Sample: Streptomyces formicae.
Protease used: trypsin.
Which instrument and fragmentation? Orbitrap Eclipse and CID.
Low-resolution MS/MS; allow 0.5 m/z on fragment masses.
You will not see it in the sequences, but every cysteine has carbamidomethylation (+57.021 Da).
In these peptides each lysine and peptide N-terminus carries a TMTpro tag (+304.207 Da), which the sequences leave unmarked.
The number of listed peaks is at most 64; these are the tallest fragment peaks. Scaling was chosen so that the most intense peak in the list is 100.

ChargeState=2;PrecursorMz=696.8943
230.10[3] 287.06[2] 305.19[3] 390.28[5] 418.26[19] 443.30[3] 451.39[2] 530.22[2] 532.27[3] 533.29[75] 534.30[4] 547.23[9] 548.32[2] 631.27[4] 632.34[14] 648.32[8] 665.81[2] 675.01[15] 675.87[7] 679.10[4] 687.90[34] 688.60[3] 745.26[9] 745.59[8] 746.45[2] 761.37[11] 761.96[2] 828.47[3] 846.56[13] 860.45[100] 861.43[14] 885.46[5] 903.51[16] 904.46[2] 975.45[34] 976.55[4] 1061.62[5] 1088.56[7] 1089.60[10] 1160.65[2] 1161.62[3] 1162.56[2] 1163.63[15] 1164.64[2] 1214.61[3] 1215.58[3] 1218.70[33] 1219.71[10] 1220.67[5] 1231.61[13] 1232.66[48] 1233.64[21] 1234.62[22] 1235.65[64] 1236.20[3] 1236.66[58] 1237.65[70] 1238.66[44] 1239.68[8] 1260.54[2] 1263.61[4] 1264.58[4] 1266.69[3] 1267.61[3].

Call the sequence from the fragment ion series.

The precursor sits at m/z 696.8943 with charge 2+, so the neutral mass is 1391.774 Da.

Series: y; read from: C-terminus; start: water plus a proton (19.018):
y? 547.23: +528.21 = a gap, not read here
y? 648.32: +101.09 = T
y? 761.37: +113.05 = L/I
y? 860.45: +99.08 = V
y? 975.45: +115.00 = D
Gap between the last y ion and the whole peptide (MH+): 417.33 = L/I with the terminal +304.21

b ladder from the N-terminus, baseline proton = 1.007:
b1 418.26: +417.25 = L/I with the terminal +304.21
b2 533.29: +115.03 = D
b3 632.34: +99.05 = V
b4 745.59: +113.25 = L/I
b5 846.56: +100.97 = T
b6 903.51: +56.95 = G
b7 1089.60: +186.09 = W
b8 1218.70: +129.10 = E
Gap between the last b ion and the whole peptide (MH+, less water): 156.07 = R

This spectrum was matched to LDVLTGWER, which has a computed mass of 1391.773 Da. These steps cannot tell L from I.

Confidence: 0.99
Fragment matches: y4 (547.23); y5 (648.32); y6 (761.37); y7 (860.45); y8 (975.45); b1 (418.26); b2 (533.29); b3 (632.34); b4 (745.59); b5 (846.56); b6 (903.51); b7 (1089.60); b8 (1218.70); y2-NH3 (287.06); y4-NH3 (530.22); y5-NH3 (631.27); b5-H2O (828.47); b6-H2O (885.46); a1 (390.28); a7 (1061.62); p-H2O²⁺ (687.90); b2 13C (534.30); y4 13C (548.32); b4 13C (746.45); y7 13C (861.43); b6 13C (904.46); y8 13C (976.55); b8 13C (1219.71)